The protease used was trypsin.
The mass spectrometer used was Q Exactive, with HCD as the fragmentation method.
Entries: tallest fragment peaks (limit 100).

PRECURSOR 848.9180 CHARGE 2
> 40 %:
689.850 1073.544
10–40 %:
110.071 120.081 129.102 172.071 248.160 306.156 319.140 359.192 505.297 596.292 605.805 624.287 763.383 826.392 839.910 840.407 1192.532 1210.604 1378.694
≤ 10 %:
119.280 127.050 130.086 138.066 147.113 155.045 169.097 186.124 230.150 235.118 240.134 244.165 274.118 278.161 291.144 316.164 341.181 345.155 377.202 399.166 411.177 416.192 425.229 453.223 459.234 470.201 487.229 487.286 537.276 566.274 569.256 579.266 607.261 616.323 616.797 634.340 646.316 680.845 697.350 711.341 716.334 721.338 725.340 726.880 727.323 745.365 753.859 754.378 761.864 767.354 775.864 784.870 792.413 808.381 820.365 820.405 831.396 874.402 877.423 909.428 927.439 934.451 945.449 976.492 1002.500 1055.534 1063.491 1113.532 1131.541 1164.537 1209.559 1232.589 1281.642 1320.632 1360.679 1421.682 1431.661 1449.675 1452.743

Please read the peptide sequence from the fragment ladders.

The precursor has m/z 848.9180 and charge 2+, which gives a neutral mass of 1695.821 Da.

y series, read from the C-terminus, starting from water plus a proton (19.018):
y1 147.113: +128.095 = K
y2 248.160: +101.047 = T
y3 377.202: +129.042 = E
y4 505.297: +128.095 = K
y5 634.340: +129.043 = E
y6 763.383: +129.043 = E
y7 877.423: +114.040 = N
y8 976.492: +99.069 = V
y9 1073.544: +97.052 = P
y10 1210.604: +137.060 = H
y11 1281.642: +71.038 = A
y12 1378.694: +97.052 = P
Final y -> MH+: 318.13 = a gap, left open

Here is the b series, read from the N-terminus and starting from a proton (1.007):
b2 172.071: +171.064 = a gap (could be G + N, in either order)
b3 319.140: +147.069 = F
b4 416.192: +97.052 = P
b5 487.229: +71.037 = A
b6 624.287: +137.058 = H
b7 721.338: +97.051 = P
b8 820.405: +99.067 = V
b9 934.451: +114.046 = N
b10 1063.491: +129.040 = E
b11 1192.532: +129.041 = E
b12 1320.632: +128.100 = K
b13 1449.675: +129.043 = E
How far from the last b ion to MH+ minus water? 229.14 = a gap (could be K + T, in either order)

Sequence with mass gaps: <gap 171.064>FPAHPVNEEKETK.

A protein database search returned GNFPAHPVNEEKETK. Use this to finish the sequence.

GN accounts for the 171.064 gap (calc. 171.064).
Calculated mass 1695.822 Da; observed 1695.821 Da.

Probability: 99%
Fragment ions: 1073.544 = y9, 689.850 = y12++, 624.287 = b6, 596.292 = a6, 1378.694 = y12, 248.160 = y2, 172.071 = b2, 110.071 = immonium H, 763.383 = y6, 129.102 = y1-H2O, 120.081 = immonium F, 840.407 = precursor-NH3++, 1210.604 = y10, 1192.532 = b11, 605.805 = y10++, 319.140 = b3, 306.156 = internal PAH, 839.910 = precursor-H2O++, 505.297 = y4, 359.192 = y3-H2O, 725.340 = b13++, 1320.632 = b12, 1055.534 = y9-H2O, 377.202 = y3, 877.423 = y7, 775.864 = b14++, 1449.675 = b13, 1281.642 = y11, 1063.491 = b10, 697.350 = internal PVNEEK, 607.261 = b6-NH3, 634.340 = y5, 1431.661 = b13-H2O, 147.113 = y1, 569.256 = internal PVNEE, 976.492 = y8, 820.405 = b8, 230.150 = y2-H2O, 680.845 = y12-H2O++, 716.334 = b13-H2O++, 416.192 = b4, 487.229 = b5, 399.166 = b4-NH3, 934.451 = b9, 453.223 = internal FPAH, 155.045 = b2-NH3, 470.201 = b5-NH3, 721.338 = b7, 745.365 = y6-H2O, 1360.679 = y12-H2O, 767.354 = b14-NH3++, 537.276 = y9++, 291.144 = a3, 130.086 = y1-NH3, 792.413 = a8, 616.323 = y5-H2O, 754.378 = y13-H2O++, 487.286 = y4-H2O, 316.164 = internal FPA, 169.097 = internal PA, 1164.537 = a11, 459.234 = a5, 1421.682 = a13, 235.118 = internal HP